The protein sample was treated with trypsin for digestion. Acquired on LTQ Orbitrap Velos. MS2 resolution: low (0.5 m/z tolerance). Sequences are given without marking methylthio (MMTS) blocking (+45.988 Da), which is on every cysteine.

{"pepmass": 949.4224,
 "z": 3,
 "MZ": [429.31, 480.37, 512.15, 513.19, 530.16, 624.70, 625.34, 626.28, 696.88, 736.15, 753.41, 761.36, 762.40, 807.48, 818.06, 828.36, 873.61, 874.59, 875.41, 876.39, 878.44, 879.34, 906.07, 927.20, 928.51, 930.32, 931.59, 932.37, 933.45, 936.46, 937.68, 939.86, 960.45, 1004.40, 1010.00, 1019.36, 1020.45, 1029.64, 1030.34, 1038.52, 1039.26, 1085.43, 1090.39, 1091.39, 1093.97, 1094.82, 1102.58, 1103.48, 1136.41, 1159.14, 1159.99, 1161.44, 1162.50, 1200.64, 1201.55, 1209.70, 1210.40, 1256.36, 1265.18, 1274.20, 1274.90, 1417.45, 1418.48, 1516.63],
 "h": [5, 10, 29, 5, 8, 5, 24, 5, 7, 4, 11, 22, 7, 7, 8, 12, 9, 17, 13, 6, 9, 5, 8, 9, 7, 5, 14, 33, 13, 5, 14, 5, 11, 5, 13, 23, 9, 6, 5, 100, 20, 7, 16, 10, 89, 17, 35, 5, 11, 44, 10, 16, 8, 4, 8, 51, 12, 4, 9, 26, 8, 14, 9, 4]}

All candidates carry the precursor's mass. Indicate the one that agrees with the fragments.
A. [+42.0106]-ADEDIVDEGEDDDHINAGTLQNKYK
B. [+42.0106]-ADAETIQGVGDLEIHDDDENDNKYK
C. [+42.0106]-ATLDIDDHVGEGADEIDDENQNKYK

B fits best. The b and y ions that match come to 3 for A, 18 for B and 3 for C.

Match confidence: very high
Assigned peaks:
696.88  y11++
818.06  y13++
874.59  y14++
932.37  y15++
1010.00  y17++
1038.52  y18++
1102.58  y19++
1159.14  y20++
1209.70  y21++
1274.20  y22++
873.61  y23+++
429.31  b4
530.16  b5
828.36  b8
1090.39  b20++
1029.64  y18-H2O++
1200.64  y21-H2O++
1265.18  y22-H2O++
512.15  b5-H2O
625.34  b6-H2O
753.41  y12++ or b7-H2O
1093.97  y19-H2O++ or y19-NH3++
513.19  b5-H2O isotope
626.28  b6-H2O isotope